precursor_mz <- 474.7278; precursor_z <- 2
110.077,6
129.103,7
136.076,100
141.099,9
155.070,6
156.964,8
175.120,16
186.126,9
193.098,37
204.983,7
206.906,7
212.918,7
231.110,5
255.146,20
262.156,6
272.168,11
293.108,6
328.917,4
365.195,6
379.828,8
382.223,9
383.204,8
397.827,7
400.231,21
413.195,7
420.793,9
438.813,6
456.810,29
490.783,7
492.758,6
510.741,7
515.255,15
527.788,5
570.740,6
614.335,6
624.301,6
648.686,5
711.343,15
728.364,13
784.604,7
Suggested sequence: GYNVDQPR
Assignment confidence: confident, 99%
PTMs: none
Intensity explained: 55%
Source protein: Glutamine--fructose-6-phosphate aminotransferase [isomerizing] (glmS, Q8NND3)
Organism: Corynebacterium glutamicum
Observed mass: 947.441 Da
Residues whose order the peaks leave open: G1-Y2
Assigned peaks:
mz,ion
136.076,imm Y
193.098,a2
400.231,y3
255.146,y2-NH3
175.120,y1
515.255,y4
711.343,y6-NH3
728.364,y6
272.168,y2
383.204,y3-NH3
614.335,y5

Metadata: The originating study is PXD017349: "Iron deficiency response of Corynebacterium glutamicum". The analysed material came from Corynebacterium glutamicum ATCC 13032. Cells disrupted by bead beating; soluble proteins digested in solution with trypsin; ultrafiltered through a 10 kDa filter; nanoLC-MS/MS shotgun (DDA) and SWATH-MS on a TripleTOF 6600. Experimental condition: strain: ATCC 13032; genotype: wild type; material: cells; medium: glucose minimal medium; time: late exponential phase; treatment: regular iron; dose: 36 µM iron. Proteolysis was carried out with trypsin. Spectrometer: TripleTOF 6600.